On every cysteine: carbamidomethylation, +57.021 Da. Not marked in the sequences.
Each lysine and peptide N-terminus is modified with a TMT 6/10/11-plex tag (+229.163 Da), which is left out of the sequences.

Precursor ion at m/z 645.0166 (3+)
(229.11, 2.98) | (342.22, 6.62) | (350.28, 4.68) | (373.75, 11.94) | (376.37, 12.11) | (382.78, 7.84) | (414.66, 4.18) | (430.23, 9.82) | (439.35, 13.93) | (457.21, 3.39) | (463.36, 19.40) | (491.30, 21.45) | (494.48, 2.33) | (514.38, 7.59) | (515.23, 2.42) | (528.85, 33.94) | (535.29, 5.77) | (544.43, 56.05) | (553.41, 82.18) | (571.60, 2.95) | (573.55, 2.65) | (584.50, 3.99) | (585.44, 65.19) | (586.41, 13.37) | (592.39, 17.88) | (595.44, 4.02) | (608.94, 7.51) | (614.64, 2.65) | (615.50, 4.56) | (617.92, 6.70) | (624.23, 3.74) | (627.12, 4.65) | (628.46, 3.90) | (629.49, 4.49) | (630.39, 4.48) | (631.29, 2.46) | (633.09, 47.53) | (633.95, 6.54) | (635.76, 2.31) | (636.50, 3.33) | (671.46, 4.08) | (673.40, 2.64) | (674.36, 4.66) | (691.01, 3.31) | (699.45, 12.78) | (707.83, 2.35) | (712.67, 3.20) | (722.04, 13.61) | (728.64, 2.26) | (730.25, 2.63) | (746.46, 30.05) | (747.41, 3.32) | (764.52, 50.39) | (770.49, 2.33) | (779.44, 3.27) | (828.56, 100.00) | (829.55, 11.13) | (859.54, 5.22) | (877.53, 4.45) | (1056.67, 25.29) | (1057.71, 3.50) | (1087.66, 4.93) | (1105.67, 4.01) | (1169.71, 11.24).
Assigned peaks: 376.37 (y1 +K), 491.30 (y2 +D), 592.39 (y3 +T), 764.52 (y5 +N(+0.98)G), 382.78 (y5++), 877.53 (y6 +L), 439.35 (y6++), 1105.67 (y8 +PM), 553.41 (y8++), 617.92 (y9++ +E), 674.36 (y10++ +L), 699.45 (b4), 828.56 (b5 +E), 463.36 (b6++ +P), 1056.67 (b7 +M), 528.85 (b7++), 1169.71 (b8 +L), 585.44 (b8++), 722.04 (b11++ +N(+0.98)GT), 746.46 (y5-H2O), 859.54 (y6-H2O), 430.23 (y6-H2O++), 1087.66 (y8-H2O), 544.43 (y8-H2O++), 770.49 (b12-H2O++), 829.55 (b5 13C), 1057.71 (b7 13C)
Match: EQVLEPMLN(+0.98)GTDK [99%]
PTMs: deamidation on N9
Bond coverage: 9 of 12
Protein: DNA topoisomerase 2-beta (TOP2B, Q02880)
Species: Homo sapiens
Measured neutral mass: 1932.028 Da

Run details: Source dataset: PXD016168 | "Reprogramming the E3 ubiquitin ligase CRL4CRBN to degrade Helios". The sample was prepared from Homo sapiens. Digest: trypsin. Precursors were fragmented using CID; instrument: Orbitrap Fusion Lumos. Fragment masses are of low resolution, good to about 0.5 m/z.